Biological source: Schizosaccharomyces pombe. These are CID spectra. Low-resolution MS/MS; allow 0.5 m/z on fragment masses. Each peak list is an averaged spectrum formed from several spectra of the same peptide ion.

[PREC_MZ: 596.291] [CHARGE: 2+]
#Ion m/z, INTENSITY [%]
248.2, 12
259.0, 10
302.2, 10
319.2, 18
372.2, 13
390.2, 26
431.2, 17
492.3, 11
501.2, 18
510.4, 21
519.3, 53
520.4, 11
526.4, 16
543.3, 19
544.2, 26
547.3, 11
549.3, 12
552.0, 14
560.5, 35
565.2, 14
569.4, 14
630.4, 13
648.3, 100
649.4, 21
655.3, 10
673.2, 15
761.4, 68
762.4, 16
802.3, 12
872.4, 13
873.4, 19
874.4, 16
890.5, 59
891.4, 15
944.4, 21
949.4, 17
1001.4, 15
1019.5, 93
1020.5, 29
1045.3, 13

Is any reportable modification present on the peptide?
No, none to report.

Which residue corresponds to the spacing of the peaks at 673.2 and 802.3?
The gap equals 129.1 and corresponds to glutamate (E), which has a residue mass of 129.0.

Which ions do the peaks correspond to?
* 248.2 = y(2) +TK
* 319.2 = y(3) +A
* 390.2 = y(4) +A
* 519.3 = y(5) +E
* 648.3 = y(6) +E
* 761.4 = y(7) +L
* 890.5 = y(8) +E
* 1019.5 = y(9) +E
* 510.4 = y(9)(2+)
* 431.2 = b(4)
* 544.2 = b(5) +L
* 673.2 = b(6) +E
* 802.3 = b(7) +E
* 873.4 = b(8) +A
* 944.4 = b(9) +A
* 872.4 = y(8)-H2O
* 655.3 = b(6)-H2O
* 302.2 = b(3) or y(3)-NH3
* 372.2 = y(4)-H2O or y(7)-H2O(2+)
* 501.2 = y(9)-H2O(2+) or y(5)-H2O
* 520.4 = y(5) 13C
* 649.4 = y(6) 13C
* 762.4 = y(7) 13C
* 891.4 = y(8) 13C
* 1020.5 = y(9) 13C

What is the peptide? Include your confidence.
TAEELEEAATK, probability 0.99

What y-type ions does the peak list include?
y2, y3, y4, y5, y6, y7, y8 and y9.

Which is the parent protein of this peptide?
Heat shock protein sti1 homolog (sti1, Q9USI5), residues 248 to 258.

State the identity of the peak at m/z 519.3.
The peak at m/z 519.3 comes from y(5), that is, the last 5 residues (EAATK), charge 1+.